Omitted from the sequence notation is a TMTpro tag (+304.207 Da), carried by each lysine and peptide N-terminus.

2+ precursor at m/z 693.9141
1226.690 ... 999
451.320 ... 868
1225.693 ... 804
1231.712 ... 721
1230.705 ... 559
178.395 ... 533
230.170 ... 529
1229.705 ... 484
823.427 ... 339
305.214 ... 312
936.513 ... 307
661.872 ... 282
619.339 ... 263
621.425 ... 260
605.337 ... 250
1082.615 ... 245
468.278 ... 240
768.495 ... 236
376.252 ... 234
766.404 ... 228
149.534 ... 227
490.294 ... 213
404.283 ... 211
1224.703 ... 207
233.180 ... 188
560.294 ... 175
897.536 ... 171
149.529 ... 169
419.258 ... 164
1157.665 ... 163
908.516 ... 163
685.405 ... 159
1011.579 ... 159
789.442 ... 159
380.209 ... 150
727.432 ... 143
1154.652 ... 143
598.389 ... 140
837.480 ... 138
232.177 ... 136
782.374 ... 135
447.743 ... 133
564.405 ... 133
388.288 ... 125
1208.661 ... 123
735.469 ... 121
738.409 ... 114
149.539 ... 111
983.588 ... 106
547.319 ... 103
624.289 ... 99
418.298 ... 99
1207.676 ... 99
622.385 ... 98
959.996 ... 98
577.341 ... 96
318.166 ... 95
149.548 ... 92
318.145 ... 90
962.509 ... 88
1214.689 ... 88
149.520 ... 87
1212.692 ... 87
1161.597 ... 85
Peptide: ANEFGIK, 0.99
Modifications: only the fixed ones; Elemental formula: C51[13C]14H105N11[15N]4O17; Calculated monoisotopic mass: 1385.8164 Da; Intensity explained: 29%; Backbone bonds with an ion: 6 of 6; Protein: Prohibitin-1 (PHB1, P40961); Position in protein: 160-166; Protein's organism: Saccharomyces cerevisiae; Order not fixed by the main ion series: none
Fragment matches: 451.320: y1+; 564.405: y2+; 621.425: y3+; 768.495: y4+; 897.536: y5+; 1011.579: y6+; 376.252: b1+; 490.294: b2+; 619.339: b3+; 766.404: b4+; 823.427: b5+; 936.513: b6+; 738.409: a4+; 908.516: a6+; 685.405: prec-NH3++; 305.214: whole tag

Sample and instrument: The sample material stems from Saccharomyces cerevisiae. Sample details: strain: W303; material: cells; genotype: wild type; medium: YEPD (yeast extract, peptone, glucose); method: TMT isobaric labelling. Proteins were subjected to digestion with trypsin. The peptide ions were fragmented by HCD.